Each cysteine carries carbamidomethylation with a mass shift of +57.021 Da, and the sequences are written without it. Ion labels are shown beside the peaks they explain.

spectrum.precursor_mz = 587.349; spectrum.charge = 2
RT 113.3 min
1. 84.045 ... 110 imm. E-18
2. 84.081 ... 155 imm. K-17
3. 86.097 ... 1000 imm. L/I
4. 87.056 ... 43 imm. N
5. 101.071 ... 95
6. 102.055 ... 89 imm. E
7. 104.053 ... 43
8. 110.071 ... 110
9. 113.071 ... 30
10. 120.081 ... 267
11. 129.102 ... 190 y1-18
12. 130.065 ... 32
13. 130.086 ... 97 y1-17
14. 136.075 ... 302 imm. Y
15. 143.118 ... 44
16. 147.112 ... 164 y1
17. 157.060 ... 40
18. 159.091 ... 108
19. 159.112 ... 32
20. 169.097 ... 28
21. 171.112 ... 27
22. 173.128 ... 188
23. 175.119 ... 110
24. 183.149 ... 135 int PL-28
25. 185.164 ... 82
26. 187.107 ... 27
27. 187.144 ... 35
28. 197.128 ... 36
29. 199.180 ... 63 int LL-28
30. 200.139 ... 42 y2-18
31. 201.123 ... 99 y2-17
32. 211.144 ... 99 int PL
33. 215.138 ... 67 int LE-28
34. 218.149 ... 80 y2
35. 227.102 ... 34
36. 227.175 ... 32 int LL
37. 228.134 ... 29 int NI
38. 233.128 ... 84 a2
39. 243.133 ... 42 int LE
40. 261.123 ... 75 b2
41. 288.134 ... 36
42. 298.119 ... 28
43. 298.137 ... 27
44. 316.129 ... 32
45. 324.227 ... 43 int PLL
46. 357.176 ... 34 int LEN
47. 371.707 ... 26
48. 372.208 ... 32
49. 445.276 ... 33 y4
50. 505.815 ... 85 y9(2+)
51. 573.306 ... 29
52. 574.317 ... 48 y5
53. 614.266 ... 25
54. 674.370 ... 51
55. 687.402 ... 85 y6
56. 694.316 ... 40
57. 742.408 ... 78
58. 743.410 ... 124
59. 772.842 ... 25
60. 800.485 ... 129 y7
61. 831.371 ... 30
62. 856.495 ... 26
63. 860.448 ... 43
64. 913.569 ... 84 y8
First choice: YPLLLENIAK
Reliability: high, 99%
Close rivals: none
PTMs: none; Elemental formula: C56H92N12O15; Monoisotopic mass: 1172.6805 Da; Explained intensity: 64%; Cleavages seen: 8 of 9; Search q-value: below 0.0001; Organism: Sparus aurata

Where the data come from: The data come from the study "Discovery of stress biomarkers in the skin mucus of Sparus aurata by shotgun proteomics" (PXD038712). The sample derives from Sparus aurata. Gilthead seabream were exposed to mild and more intense levels of different stressors (overcrowding, repeated net-handling, hypoxia) in triplicate tanks, with four fish per tank sampled. Skin mucus proteomes were profiled by shotgun proteomics to find minimally invasive stress biomarkers and stress-related pathway changes. Sample conditions: material: skin mucus; treatment: hypoxia. The peptides come from proteins digested with trypsin. Recorded on Q Exactive.